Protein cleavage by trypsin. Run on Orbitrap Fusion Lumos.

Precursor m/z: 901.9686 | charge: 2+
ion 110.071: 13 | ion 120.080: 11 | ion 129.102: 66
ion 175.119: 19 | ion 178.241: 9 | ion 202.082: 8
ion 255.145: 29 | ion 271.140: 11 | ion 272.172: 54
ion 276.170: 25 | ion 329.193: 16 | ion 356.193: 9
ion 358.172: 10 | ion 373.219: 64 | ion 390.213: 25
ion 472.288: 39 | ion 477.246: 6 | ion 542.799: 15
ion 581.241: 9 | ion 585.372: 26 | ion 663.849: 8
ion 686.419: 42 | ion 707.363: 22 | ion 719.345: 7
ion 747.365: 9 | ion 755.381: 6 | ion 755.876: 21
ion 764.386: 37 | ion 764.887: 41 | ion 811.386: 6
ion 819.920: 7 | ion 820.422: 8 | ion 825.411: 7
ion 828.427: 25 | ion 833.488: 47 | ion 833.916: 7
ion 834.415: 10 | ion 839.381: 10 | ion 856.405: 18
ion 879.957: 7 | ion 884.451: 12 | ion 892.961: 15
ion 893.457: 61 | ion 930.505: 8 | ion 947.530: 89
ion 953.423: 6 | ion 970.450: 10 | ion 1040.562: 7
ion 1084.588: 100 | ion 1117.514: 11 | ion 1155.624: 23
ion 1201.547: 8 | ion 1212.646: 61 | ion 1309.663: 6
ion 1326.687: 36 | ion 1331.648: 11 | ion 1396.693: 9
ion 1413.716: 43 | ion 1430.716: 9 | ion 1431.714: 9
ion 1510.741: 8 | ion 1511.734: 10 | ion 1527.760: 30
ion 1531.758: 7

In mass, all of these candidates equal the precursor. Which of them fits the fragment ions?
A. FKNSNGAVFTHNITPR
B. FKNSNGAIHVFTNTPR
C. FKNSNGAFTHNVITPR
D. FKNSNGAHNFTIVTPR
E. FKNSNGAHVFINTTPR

D
Counting the matched b and y ions gives 20 for A, 20 for B, 21 for C, 29 for D and 22 for E.

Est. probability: 99%
Marked peaks: 110.071 = H immonium, 120.080 = F immonium, 175.119 = y1, 202.082 = int(NS), 255.145 = y2-NH3, 272.172 = y2, 276.170 = b2, 356.193 = y3-NH3, 373.219 = y3, 390.213 = b3, 472.288 = y4, 477.246 = b4, 542.799 = y9++, 585.372 = y5, 663.849 = y12++, 686.419 = y6, 707.363 = y13++, 719.345 = b7, 755.381 = y14-H2O++, 755.876 = y14-NH3++, 764.386 = y14++, 764.887 = y14++ isotope, 819.920 = y15-NH3++, 820.422 = y15-NH3++ isotope, 828.427 = y15++, 833.488 = y7, 839.381 = b8-NH3, 856.405 = b8, 892.961 = parent-H2O++, 893.457 = parent-NH3++, 930.505 = y8-NH3, 947.530 = y8, 953.423 = b9-NH3, 970.450 = b9, 1084.588 = y9, 1117.514 = b10, 1155.624 = y10, 1201.547 = b11-NH3, 1212.646 = y11, 1309.663 = y12-NH3, 1326.687 = y12, 1331.648 = b12, 1396.693 = y13-NH3, 1413.716 = y13, 1430.716 = b13, 1431.714 = b13 isotope, 1510.741 = y14-NH3, 1511.734 = y14-NH3 isotope, 1527.760 = y14, 1531.758 = b14